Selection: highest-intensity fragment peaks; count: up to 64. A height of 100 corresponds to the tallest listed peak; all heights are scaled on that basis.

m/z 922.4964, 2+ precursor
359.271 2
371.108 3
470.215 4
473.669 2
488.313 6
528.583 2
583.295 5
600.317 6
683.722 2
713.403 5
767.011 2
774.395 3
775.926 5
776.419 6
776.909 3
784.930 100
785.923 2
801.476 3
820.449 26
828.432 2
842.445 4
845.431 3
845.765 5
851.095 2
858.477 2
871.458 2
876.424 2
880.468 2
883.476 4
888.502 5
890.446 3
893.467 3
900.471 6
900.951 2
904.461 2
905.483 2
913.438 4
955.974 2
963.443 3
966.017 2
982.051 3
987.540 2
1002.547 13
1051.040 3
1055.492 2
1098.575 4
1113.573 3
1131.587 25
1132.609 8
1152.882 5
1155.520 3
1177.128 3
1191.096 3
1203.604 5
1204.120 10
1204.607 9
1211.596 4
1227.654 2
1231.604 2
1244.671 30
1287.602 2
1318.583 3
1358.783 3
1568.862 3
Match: GFAPNILENSEALELVK [99%]
PTMs: none; Precursor error: +3.0 ppm; Intensity explained: 63%; Protein: Gamma-enolase (ENO2, P09104); Protein positions: 212-228; Observed mass: 1842.978 Da; Specificity: one end was not made by the enzyme
Fragment assignments:
359.271,y3
488.313,y4
801.476,y7
888.502,y8
1002.547,y9
1131.587,y10
1244.671,y11
1568.862,y14
784.930,y14++
820.449,y15++
600.317,b6
713.403,b7
842.445,b8
1113.573,y10-H2O
1227.654,y11-NH3
775.926,y14-H2O++
776.419,y14-NH3++
583.295,b6-NH3
1155.520,b11-NH3

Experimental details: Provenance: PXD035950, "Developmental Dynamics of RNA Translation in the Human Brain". The origin of the sample is Homo sapiens. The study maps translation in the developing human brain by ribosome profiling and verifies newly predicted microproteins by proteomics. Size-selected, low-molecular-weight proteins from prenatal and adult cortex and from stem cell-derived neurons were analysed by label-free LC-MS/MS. Experimental condition: material: cerebral cortex; time: adult. Digestion was done with trypsin. MS/MS on LTQ Orbitrap Velos, fragmentation by CID.